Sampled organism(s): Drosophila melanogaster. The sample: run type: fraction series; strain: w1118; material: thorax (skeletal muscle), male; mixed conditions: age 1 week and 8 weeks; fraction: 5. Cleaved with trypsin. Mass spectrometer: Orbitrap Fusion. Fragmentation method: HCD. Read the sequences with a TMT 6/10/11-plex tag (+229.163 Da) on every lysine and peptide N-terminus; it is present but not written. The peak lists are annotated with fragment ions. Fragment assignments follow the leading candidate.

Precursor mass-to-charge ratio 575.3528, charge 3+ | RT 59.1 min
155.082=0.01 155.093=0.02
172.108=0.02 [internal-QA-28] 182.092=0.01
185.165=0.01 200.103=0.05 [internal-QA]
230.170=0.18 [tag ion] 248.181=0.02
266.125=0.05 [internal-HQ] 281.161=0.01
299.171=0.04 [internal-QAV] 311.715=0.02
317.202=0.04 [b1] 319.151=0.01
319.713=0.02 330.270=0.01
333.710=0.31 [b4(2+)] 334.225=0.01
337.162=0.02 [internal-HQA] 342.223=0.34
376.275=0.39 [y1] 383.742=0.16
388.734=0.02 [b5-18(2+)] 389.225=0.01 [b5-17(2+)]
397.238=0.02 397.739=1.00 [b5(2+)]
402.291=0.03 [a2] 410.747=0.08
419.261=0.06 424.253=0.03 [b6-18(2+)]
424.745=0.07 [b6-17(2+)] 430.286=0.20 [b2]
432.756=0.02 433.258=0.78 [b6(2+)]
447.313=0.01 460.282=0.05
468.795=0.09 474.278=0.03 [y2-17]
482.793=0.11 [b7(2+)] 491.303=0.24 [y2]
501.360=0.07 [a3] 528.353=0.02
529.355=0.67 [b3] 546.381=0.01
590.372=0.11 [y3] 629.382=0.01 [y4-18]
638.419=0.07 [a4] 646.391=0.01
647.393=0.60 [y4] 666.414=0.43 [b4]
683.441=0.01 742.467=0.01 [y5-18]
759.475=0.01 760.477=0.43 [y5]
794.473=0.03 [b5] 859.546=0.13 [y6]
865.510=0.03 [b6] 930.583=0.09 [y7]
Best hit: SLVHQAVLGVDK, near certain
PTMs: only the fixed ones; Chemical formula: C72[13C]8H136N18[15N]2O21; Monoisotopic mass: 1723.0398 Da; Backbone bonds with an ion: 11 of 11; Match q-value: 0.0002; Taxon: Drosophila melanogaster; Precursor neutral mass: 1723.037 Da; Residues whose order the peaks leave open: none